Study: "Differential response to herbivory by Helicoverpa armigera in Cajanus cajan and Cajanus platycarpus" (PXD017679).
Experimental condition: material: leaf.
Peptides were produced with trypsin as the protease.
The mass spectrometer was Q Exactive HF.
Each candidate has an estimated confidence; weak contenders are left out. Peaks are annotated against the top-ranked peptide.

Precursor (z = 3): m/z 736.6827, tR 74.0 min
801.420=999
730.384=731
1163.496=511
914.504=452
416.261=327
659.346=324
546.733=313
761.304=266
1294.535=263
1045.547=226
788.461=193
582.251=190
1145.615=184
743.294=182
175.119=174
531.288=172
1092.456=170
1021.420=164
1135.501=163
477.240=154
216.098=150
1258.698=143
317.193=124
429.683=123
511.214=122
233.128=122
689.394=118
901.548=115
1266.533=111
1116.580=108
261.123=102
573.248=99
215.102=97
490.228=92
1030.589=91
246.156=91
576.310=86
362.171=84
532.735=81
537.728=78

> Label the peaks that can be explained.
175.119 y1
246.156 y2
317.193 y3
416.261 y4
531.288 y5
659.346 y6
730.384 y7
801.420 y8
914.504 y9
1045.547 y10
1116.580 y11
761.304 b7
429.683 b8(2+)
1021.420 b9
511.214 b9(2+)
1092.456 b10
546.733 b10(2+)
1163.496 b11
582.251 b11(2+)
1294.535 b12
743.294 b7-18
537.728 b10-18(2+)
573.248 b11-18(2+)
1135.501 a11
1266.533 a12
215.102 internal DV
233.128 internal PY-28
261.123 internal PY

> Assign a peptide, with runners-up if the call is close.
ADRDESSPYAAMLAAQDVAAR
Posterior probability: 99%
Other candidates: none close